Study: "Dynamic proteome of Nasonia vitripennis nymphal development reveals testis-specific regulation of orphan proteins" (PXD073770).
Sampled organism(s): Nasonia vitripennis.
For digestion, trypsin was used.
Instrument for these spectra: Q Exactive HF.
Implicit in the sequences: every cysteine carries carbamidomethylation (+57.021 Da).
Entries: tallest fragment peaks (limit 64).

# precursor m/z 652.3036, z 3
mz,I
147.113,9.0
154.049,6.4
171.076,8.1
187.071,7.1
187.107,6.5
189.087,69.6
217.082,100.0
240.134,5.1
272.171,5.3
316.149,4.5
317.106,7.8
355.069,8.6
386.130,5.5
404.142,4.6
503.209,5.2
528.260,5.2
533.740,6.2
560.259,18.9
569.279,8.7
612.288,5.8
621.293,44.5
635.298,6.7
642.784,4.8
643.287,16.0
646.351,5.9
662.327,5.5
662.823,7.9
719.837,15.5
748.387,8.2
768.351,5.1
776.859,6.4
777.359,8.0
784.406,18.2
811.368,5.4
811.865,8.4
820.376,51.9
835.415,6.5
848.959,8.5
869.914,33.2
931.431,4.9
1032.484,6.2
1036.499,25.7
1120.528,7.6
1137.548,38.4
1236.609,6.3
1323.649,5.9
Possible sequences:
1. SEVSNDSVTSNSSNASNKK (very strong)
Mods: none | Theoretical neutral mass: 1953.8876 Da | Intensity explained: 69% | Backbone bonds with an ion: 11 of 18 | Observed mass: 1953.889 Da | Stretches of unproven order: S1-E2, S10-N11, S13-K18
Interpreted peaks: b2+ at 217.082 | a2+ at 189.087 | y16++ at 820.376 | y11+ at 1137.548 | y17++ at 869.914 | y10+ at 1036.499 | y14++ at 719.837 | y1+ at 147.113 | y11++ at 569.279 | y16-NH3++ at 811.865 | y7+ at 748.387 | y15++ isotope at 777.359 | y13++ isotope at 662.823 | internal SND at 317.106 | y11-NH3+ at 1120.528 | internal VS at 187.107 | y8+ at 835.415 | y15++ at 776.859 | y12+ at 1236.609 | y13+ at 1323.649 | y13++ at 662.327 | y16-H2O++ at 811.368 | y15-NH3++ at 768.351 | internal SNDS at 404.142 | b3+ at 316.149